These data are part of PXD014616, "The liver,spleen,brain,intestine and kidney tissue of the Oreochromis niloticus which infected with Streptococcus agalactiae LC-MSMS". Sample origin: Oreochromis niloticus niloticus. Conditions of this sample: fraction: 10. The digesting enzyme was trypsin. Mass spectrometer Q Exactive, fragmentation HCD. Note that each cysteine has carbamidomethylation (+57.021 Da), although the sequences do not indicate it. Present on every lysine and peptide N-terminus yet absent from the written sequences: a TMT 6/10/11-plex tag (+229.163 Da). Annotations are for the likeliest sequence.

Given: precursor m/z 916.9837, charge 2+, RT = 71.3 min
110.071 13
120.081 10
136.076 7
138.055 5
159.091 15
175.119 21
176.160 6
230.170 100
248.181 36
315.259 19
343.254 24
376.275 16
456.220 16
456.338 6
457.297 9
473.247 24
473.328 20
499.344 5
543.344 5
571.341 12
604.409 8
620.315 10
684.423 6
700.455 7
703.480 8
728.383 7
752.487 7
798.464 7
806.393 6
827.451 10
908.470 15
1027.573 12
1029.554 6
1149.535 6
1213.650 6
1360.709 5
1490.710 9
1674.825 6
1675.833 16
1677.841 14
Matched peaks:
175.119: y1 +R
473.247: y5
620.315: y6 +F
806.393: y7 +W
1149.535: y10 +NTQ
1490.710: y13 +NNL
343.254: b1 +L
457.297: b2 +N
571.341: b3 +N
684.423: b4 +L
798.464: b5 +N
1027.573: b7 +TQ
1213.650: b8 +W
1360.709: b9 +F
456.220: y5-17
315.259: a1
543.344: a3
908.470: parent-17^2+
120.081: immonium F
159.091: immonium W
230.170: intact tag
Peptide candidates: {"LNNLNTQWFPGGSR": 0.99}
Mods: only the fixed ones
Molecular formula: C79[13C]4H126N23[15N]O23
Calculated mass: 1831.9532 Da
Backbone bonds with an ion: 9 of 13
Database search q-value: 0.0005
Measured neutral mass: 1831.953 Da